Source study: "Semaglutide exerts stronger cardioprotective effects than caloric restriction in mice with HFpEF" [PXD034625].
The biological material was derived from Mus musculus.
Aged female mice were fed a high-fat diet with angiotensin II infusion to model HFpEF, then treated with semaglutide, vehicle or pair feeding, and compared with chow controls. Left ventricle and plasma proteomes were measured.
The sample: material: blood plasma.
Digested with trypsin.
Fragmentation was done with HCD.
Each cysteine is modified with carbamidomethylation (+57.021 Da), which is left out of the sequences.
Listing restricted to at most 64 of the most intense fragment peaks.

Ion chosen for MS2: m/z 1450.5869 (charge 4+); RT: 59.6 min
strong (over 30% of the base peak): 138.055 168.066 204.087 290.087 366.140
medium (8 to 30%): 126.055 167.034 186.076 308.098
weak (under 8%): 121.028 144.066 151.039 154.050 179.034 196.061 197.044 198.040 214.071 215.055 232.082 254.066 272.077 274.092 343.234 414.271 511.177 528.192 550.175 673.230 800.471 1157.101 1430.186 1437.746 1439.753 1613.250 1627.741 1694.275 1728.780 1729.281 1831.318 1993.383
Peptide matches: unidentified
Neutral mass: 5798.318 Da